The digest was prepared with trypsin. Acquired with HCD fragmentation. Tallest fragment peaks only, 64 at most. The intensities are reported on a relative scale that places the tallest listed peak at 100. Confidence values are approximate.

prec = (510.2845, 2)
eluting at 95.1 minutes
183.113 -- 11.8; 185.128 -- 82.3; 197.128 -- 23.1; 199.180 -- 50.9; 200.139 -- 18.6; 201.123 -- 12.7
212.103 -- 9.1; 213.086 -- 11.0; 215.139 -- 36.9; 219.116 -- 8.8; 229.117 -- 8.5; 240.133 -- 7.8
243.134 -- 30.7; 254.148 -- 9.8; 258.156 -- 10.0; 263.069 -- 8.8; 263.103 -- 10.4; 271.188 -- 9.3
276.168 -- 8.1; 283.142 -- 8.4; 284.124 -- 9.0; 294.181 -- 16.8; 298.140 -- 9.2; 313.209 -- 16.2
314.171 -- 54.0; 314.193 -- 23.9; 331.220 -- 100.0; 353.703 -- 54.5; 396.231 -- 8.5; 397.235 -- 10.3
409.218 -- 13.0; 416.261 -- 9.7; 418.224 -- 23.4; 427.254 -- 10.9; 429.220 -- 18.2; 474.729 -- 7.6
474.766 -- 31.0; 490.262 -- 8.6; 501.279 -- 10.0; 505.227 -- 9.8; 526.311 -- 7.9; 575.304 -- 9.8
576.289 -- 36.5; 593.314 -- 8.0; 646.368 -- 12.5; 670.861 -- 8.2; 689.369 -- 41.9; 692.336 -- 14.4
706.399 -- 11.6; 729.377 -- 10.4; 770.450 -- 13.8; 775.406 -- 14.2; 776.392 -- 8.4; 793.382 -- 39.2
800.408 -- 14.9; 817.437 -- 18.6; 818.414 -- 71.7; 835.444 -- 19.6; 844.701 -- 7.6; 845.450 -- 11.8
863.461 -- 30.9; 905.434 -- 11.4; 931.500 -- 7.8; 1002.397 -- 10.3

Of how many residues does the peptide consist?
The peptide is 8 residues long.

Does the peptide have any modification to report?
Nope.

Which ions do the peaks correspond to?
331.22 = y2 | 593.31 = y4 | 706.40 = y5 | 353.70 = y5++ | 835.44 = y6 | 418.22 = y6++ | 474.77 = y7++ | 185.13 = b2 | 314.17 = b3 | 427.25 = b4 | 845.45 = b7 | 313.21 = y2-H2O | 314.19 = y2-NH3 | 429.22 = y3-NH3 | 575.30 = y4-H2O | 576.29 = y4-NH3 | 689.37 = y5-NH3 | 817.44 = y6-H2O | 818.41 = y6-NH3 | 409.22 = y6-H2O++ | 931.50 = y7-NH3 | 501.28 = precursor-H2O++ | 215.14 = int LE-CO | 243.13 = int LE | 263.10 = int FD | 505.23 = int ELFD

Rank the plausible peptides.
ALELFDRR
Confidence in the match: confident, 99%

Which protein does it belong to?
Oxidoreductase, FAD-binding (CT0565, Q8KEW7), residues 273 to 280.